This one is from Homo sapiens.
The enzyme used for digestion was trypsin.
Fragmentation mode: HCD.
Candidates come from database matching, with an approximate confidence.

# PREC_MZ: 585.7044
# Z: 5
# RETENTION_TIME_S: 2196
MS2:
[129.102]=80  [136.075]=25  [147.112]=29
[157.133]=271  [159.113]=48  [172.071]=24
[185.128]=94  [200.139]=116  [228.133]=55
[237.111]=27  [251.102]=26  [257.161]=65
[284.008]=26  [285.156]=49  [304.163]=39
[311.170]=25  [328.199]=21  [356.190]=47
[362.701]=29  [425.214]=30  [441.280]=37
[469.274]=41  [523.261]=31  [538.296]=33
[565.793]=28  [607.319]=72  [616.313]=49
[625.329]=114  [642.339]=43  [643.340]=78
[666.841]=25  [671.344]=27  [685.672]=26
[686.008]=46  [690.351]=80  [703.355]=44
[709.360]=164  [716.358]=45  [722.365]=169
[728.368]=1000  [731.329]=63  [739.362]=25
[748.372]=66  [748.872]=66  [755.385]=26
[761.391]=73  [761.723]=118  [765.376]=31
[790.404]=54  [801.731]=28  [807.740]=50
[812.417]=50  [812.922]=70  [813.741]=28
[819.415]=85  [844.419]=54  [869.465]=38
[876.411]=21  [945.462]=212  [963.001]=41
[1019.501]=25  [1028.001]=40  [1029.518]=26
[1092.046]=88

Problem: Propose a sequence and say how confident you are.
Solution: AIGGGLSSVGGGSSTIKYTTTSSSSRKSYK (confidence 0.99)

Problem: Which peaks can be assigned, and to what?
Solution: 129.10 y1-H2O; 136.08 imm. Y; 147.11 y1; 157.13 a2; 172.07 int GGG; 185.13 b2; 228.13 int IGG; 251.10 int SY; 285.16 int IGGG; 328.20 a5; 356.19 b5; 441.28 a6; 469.27 b6; 538.30 b7-H2O; 565.79 y10++; 616.31 y11++; 625.33 b8-H2O; 642.34 y17+++; 643.34 b8; 666.84 y12++; 671.34 y18+++; 690.35 y19+++; 709.36 y20+++; 728.37 y21+++; 739.36 y13-H2O++; 748.37 y13++; 748.87 y13++ M+1; 761.39 y22+++; 761.72 y22+++ M+1; 790.40 y23+++; 812.42 y14++; 812.92 y14++ M+1; 819.42 y24+++; 963.00 y17++; 1092.05 y21++